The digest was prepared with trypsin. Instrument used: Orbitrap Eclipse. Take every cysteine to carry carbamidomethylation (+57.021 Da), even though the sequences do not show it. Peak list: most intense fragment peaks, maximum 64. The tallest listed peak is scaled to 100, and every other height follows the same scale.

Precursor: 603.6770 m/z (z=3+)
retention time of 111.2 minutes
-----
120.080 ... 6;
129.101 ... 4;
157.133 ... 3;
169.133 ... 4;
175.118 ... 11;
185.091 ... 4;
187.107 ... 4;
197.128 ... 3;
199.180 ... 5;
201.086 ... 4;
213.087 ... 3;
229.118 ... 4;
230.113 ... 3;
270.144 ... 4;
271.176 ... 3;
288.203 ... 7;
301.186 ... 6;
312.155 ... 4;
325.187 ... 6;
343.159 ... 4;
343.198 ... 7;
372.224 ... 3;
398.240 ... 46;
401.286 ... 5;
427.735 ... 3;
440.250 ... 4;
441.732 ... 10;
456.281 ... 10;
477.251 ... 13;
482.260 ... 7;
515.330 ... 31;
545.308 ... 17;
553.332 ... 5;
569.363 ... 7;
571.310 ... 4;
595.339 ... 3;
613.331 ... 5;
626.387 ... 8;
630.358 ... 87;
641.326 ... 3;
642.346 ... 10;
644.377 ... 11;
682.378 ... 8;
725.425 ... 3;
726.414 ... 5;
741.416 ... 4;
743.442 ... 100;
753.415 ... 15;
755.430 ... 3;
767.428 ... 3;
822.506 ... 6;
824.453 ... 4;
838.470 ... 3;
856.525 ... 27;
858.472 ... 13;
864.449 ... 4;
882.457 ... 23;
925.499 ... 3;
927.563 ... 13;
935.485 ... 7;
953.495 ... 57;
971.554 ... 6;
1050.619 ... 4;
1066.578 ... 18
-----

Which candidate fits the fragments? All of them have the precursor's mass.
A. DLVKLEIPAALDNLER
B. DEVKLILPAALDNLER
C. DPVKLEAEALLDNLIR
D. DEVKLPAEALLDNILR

DPVKLEAEALLDNLIR (C).

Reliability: confident, 99%
Peak identities: 175.118: y1 | 288.203: y2 | 401.286: y3 | 515.330: y4 | 630.358: y5 | 743.442: y6 | 372.224: y6++ | 856.525: y7 | 927.563: y8 | 213.087: b2 | 312.155: b3 | 440.250: b4 | 553.332: b5 | 682.378: b6 | 753.415: b7 | 882.457: b8 | 441.732: b8++ | 953.495: b9 | 477.251: b9++ | 1066.578: b10 | 271.176: y2-NH3 | 613.331: y5-NH3 | 725.425: y6-H2O | 726.414: y6-NH3 | 864.449: b8-H2O | 935.485: b9-H2O | 185.091: a2 | 925.499: a9 | 169.133: internal PV-CO | 197.128: internal PV | 201.086: internal EA | 229.118: internal LD | 343.159: internal LDN